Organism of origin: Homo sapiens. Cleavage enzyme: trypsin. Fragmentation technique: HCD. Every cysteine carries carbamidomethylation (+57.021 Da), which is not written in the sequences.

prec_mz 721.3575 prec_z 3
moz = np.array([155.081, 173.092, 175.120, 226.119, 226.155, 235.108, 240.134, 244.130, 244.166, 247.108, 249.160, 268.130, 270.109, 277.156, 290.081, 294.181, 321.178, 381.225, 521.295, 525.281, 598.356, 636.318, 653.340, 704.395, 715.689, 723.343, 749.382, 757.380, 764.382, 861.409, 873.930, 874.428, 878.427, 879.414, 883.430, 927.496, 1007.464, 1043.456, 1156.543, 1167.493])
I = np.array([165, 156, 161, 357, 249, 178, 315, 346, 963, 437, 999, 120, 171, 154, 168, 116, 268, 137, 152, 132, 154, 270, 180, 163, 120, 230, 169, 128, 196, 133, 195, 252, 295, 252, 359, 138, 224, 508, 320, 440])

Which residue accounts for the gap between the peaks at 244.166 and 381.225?
The separation is 137.059, consistent with histidine (H) at residue mass 137.059.

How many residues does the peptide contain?
It contains 19 residues.

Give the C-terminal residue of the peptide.
The residue is lysine (K).

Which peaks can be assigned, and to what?
244.166 y2; 1043.456 y9; 883.430 y8; 226.119 y4-NH3 2+; 244.130 internal DK; 1156.543 y10; 878.427 b8; 636.318 y6-NH3; 874.428 y15 2+ 13C; 226.155 y2-H2O; 873.930 y15 2+; 653.340 y6; 235.108 internal SF; 270.109 b3-H2O; 749.382 b7; 155.081 b2-H2O; 173.092 b2; 381.225 y3; 861.409 b8-NH3; 525.281 y5; 715.689 prec-NH3 3+

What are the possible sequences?
1. ATDKSFVEKLCTEQGSHPK (confidence 99%)

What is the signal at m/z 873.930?
The m/z 873.930 peak is y15 2+, meaning the last 15 residues (SFVEKLCTEQGSHPK), charge 2+.

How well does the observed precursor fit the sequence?
From the calculated m/z, 721.3564, an error of +1.5 ppm follows.

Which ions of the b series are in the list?
b2, b7 and b8.

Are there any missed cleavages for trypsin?
2, located after K4 and K9.